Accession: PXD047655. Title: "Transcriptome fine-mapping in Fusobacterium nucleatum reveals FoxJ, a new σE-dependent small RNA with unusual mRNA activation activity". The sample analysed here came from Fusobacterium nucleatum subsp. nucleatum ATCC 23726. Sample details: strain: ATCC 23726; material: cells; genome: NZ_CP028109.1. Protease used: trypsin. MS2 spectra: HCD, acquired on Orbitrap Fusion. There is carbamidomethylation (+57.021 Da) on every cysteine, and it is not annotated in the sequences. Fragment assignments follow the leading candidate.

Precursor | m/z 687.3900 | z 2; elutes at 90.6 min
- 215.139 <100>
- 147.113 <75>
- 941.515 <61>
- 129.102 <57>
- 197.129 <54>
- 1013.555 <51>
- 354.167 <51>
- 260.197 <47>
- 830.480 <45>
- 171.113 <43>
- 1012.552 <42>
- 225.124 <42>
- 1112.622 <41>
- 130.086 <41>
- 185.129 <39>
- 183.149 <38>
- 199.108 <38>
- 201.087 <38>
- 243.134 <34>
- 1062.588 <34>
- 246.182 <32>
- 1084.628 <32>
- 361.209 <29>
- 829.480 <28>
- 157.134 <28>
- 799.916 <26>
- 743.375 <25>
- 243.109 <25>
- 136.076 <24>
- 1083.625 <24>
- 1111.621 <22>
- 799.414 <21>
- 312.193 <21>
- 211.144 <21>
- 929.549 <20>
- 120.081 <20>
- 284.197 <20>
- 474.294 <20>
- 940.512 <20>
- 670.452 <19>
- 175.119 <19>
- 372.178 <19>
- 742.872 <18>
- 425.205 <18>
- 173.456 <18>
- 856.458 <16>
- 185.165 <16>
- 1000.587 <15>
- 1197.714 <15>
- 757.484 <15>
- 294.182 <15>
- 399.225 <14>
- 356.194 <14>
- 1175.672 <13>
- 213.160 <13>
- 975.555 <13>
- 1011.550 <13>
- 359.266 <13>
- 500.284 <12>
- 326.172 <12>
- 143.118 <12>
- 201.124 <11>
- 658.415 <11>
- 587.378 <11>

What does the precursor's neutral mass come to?
The calculation (m/z − 1.00728) × 2 returns 1372.765 Da.

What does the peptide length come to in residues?
Length: 13 residues.

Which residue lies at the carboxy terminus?
K (lysine).

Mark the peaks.
y1-H2O	129.10
y1-NH3	130.09
y1	147.11
a2	171.11
b2	199.11
y2	260.20
a3	284.20
b3-H2O	294.18
b3	312.19
y3	359.27
b4	399.23
y6	670.45
y7	757.48
y9	975.56
y10	1062.59
y11	1175.67

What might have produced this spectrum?
TPLSSMSPTIVLK
Confidence: confident

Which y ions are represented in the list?
y1, y2, y3, y6, y7, y9, y10 and y11.

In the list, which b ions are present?
b2, b3 and b4.